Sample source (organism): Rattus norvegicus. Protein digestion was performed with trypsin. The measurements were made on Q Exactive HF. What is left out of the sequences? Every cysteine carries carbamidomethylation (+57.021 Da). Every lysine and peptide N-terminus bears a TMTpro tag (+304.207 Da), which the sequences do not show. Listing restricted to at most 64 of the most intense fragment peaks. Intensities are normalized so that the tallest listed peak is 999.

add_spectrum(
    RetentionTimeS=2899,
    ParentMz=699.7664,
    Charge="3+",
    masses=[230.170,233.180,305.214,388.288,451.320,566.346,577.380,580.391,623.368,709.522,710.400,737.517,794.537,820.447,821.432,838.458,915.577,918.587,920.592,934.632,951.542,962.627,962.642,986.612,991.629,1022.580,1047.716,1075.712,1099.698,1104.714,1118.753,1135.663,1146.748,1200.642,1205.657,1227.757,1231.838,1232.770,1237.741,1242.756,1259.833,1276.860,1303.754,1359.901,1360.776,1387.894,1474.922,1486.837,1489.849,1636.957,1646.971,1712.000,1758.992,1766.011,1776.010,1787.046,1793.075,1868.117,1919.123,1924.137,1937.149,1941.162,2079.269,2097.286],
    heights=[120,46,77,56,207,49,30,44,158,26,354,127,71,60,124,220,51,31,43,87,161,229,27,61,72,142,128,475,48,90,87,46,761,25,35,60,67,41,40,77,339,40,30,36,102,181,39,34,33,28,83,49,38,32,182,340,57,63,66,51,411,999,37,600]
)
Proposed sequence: KGPALAIQSGDK - 99%
Backbone bonds with an ion: 10 of 11 | From protein: RNA-binding protein 14 (Rbm14, M0R9Q1) | Position in protein: 153-164 | Neutral mass: 2096.277 Da | Stretches of unproven order: P3-A4
Explained peaks:
451.320,y1+ +K
566.346,y2+ +D
623.368,y3+ +G
710.400,y4+ +S
838.458,y5+ +Q
951.542,y6+ +I
1022.580,y7+ +A
1135.663,y8+ +L
1303.754,y10+ +PA
1360.776,y11+ +G
737.517,b1+ +K
794.537,b2+ +G
962.627,b4+ +PA
1075.712,b5+ +L
1146.748,b6+ +A
1259.833,b7+ +I
1387.894,b8+ +Q
1474.922,b9+ +S
1646.971,b11+ +GD
820.447,y5-H2O+
821.432,y5-NH3+
709.522,a1+
934.632,a4+
1047.716,a5+
1118.753,a6+
1231.838,a7+
1359.901,a8+
2097.286,precursor+
305.214,intact tag